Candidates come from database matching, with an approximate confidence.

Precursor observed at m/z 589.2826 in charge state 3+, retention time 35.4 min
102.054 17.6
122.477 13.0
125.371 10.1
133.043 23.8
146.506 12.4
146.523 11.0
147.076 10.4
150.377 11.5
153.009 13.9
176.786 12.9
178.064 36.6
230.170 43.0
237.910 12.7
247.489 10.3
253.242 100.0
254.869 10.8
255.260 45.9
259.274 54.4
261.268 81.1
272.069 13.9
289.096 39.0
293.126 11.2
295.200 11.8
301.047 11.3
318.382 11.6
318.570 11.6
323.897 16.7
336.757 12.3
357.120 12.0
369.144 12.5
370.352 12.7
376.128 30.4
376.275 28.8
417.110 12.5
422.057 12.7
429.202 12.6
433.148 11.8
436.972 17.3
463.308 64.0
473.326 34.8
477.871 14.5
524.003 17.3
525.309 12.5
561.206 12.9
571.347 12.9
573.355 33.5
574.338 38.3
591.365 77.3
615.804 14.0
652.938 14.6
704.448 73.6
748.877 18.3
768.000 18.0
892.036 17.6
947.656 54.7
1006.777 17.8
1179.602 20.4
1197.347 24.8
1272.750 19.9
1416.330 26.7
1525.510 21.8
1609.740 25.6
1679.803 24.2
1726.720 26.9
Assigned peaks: y1 +K[+229.1629] at 376.275 | y2 +S at 463.308 | y3 +Q at 591.365 | y4 +L at 704.448 | b2 +C[+57.0215]Q at 289.096 | b3 +S at 376.128 | b4 +G at 433.148 | b5 +Q at 561.206 | y3-H2O at 573.355 | y3-NH3 at 574.338 | b2-NH3 at 272.069 | a1 at 133.043 | E immonium at 102.054 | cleaved tag at 230.170
Peptide: C[+57.0215]QSGQSNNGELQSK[+229.1629]
Est. probability: 0.99
Formula: C66[13C]4H117N22[15N]O28S
Calculated monoisotopic mass: 1764.8264 Da
Error: -0.2 ppm
Share of listed intensity explained: 32%

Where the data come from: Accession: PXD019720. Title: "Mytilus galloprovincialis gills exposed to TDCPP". In terms of species, the sample is from Mytilus galloprovincialis. Digested with trypsin. Instrument for these spectra: LTQ Orbitrap Elite.